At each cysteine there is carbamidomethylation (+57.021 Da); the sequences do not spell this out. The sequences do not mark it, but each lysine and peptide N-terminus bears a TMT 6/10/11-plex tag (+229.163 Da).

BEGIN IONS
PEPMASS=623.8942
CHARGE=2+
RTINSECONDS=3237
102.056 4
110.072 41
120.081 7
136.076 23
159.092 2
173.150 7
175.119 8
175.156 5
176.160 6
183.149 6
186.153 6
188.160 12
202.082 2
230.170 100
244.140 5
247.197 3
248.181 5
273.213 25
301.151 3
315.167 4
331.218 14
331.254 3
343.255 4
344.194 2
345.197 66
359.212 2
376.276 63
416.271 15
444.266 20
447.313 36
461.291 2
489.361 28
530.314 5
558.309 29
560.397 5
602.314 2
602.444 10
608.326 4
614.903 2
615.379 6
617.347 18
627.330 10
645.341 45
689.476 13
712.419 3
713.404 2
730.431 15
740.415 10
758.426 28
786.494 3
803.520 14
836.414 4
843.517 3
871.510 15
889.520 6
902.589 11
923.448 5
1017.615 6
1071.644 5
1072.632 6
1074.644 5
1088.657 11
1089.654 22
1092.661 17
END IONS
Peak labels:
m/z 202.082: int(NS)
m/z 230.170: tag ion
m/z 301.151: int(VNS)
m/z 315.167: int(NSL)
m/z 345.197: b1
m/z 376.276: y1
m/z 416.271: a2
m/z 444.266: b2
m/z 489.361: y2
m/z 530.314: a3
m/z 558.309: b3
m/z 602.444: y3
m/z 615.379: precursor-NH3(2+)
m/z 617.347: a4
m/z 627.330: b4-H2O
m/z 645.341: b4
m/z 689.476: y4
m/z 730.431: a5
m/z 740.415: b5-H2O
m/z 758.426: b5
m/z 786.494: y5-NH3
m/z 803.520: y5
m/z 843.517: a6
m/z 871.510: b6
m/z 902.589: y6
Match: DVNSLLK
Confidence: 0.99
Cleavages seen: 6 of 6 | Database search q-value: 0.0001 | Source protein: NADH dehydrogenase [ubiquinone] 1 alpha subcomplex assembly factor 4 (Ndufaf4, Q9D1H6) | Taxon: Mus musculus | Measured neutral mass: 1245.774 Da | Order not shown by the fragments: none

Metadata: Species: Mus musculus. The sample: material: skeletal muscle. enzyme=trypsin. Spectrometer: Q Exactive HF.